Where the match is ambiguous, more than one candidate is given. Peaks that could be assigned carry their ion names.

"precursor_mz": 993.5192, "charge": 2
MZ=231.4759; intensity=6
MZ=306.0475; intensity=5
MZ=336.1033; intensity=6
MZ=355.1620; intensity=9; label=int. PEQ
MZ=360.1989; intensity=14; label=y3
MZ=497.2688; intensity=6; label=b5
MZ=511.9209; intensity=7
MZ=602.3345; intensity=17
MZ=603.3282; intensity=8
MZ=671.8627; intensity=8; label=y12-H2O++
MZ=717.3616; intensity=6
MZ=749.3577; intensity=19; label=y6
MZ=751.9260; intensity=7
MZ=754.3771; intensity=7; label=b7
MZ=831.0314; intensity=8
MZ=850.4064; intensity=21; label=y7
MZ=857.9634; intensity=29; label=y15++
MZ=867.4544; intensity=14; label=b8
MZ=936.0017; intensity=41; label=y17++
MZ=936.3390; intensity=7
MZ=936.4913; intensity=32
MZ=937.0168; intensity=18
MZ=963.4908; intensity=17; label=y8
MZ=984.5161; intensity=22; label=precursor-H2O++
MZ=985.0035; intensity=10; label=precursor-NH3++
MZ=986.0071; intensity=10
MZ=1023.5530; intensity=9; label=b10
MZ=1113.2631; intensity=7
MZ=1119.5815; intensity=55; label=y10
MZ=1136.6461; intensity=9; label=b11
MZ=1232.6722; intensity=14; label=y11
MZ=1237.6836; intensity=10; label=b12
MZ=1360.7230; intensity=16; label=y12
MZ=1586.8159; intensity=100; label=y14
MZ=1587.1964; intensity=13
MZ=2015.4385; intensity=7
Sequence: DGVKPEQIGVITPYEGQR [0.99]
Modified residues: none
Precursor error: +1.0 ppm
From protein: ATP-dependent helicase NAM7 (NAM7, P30771)
Taxon: Saccharomyces cerevisiae
Measured neutral mass: 1985.024 Da

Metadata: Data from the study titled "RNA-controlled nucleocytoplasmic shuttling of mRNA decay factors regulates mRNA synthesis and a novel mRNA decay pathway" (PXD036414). The sample analysed here came from Saccharomyces cerevisiae. Recorded for this sample: treatment: anti-FLAG pull-down (bait Xrn1-FLAG); extract: SDS-PAGE in-gel tryptic digest. Proteolysis: trypsin. Measured on Q Exactive (HCD).